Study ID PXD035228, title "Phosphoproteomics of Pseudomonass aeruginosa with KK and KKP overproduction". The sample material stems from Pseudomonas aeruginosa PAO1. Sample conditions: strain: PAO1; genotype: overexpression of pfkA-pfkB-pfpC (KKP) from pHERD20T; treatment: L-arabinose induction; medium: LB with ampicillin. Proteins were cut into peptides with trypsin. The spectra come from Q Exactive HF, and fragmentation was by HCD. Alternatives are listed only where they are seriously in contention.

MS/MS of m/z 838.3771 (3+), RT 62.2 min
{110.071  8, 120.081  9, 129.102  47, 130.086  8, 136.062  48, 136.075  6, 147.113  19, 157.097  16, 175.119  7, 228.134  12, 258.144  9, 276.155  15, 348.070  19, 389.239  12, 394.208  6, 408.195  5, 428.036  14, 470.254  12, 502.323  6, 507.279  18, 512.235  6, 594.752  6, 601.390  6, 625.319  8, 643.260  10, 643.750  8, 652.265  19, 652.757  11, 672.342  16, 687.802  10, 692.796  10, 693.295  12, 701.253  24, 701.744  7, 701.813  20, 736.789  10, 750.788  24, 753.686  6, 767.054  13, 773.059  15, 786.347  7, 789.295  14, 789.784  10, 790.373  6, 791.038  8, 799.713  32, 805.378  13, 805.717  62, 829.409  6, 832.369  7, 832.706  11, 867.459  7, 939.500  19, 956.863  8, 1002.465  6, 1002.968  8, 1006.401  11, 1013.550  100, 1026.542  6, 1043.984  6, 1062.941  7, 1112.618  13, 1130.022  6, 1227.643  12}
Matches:
1. GVATT[Phospho]MRS[Phospho]GHQDVPAEDVIIEK [high, 95%]
Formula: C99H167N29O41P2S
Calculated monoisotopic mass: 2512.1070 Da
Precursor error: +1.0 ppm
Intensity explained: 57%
Backbone bonds with an ion: 11 of 21
Protein's organism: Pseudomonas aeruginosa
Measured neutral mass: 2512.109 Da
Stretches of unproven order: G1-V2, T4-T5, M6-Q11, P14-D17
Fragment ions: y1 at 147.11, y2 at 276.16, y3 at 389.24, y4 at 502.32, y5 at 601.39, y9 at 1013.55, y9²⁺ at 507.28, y10 at 1112.62, y11 at 1227.64, y17²⁺ at 1002.47, y20³⁺ at 786.35, b2 at 157.10, b3 at 228.13, b12²⁺ at 701.25, b13²⁺ at 750.79, b17²⁺ at 956.86, b18²⁺ at 1006.40, b19²⁺ at 1062.94, y1-NH3 at 130.09, y2-H2O at 258.14, y18-H3PO4²⁺ at 1043.98, y20-H3PO4²⁺ at 1130.02, b11-H3PO4²⁺ at 594.75, b12-H3PO4²⁺ at 652.27, a2 at 129.10, precursor-H3PO4³⁺ at 805.72, precursor-H2O³⁺ at 832.37, precursor-NH3³⁺ at 832.71, internal-PAEDV at 512.24, internal-PAEDVI at 625.32, imm(H) at 110.07, y17²⁺ M+1 at 1002.97